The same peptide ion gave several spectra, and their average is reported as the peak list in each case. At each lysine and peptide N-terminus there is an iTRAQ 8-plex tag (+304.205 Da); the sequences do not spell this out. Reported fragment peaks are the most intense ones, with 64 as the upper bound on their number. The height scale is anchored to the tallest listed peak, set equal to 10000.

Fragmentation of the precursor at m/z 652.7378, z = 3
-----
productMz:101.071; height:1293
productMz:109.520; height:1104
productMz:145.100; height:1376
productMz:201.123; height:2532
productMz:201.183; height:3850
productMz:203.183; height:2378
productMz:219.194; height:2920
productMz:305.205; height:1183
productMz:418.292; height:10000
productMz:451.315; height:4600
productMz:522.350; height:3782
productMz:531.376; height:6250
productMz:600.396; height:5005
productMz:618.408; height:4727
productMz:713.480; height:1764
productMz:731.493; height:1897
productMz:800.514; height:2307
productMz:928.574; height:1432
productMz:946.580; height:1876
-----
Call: LISLSQFLDLAK
Match probability: 99%
Molecular formula: C77[13C]14H154N20[15N]2O24
Explained intensity: 81%
Bonds covered: 7 of 11
Protein: Glycerophosphodiester phosphodiesterase GDPDL1 (GDPDL1, Q7Y208)
Location: 482-493
Stretches of unproven order: S5-Q6, F7-L10
Peak labels:
418.292  b1
531.376  b2
600.396  b3-H2O
618.408  b3
451.315  y1
522.350  y2
201.123  int. IS
800.514  b5-H2O
731.493  b4
946.580  b6
713.480  b4-H2O
928.574  b6-H2O
101.071  imm(Q)
305.205  cleaved tag

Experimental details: organism=Arabidopsis thaliana. Tandem mass spectra were obtained by HCD.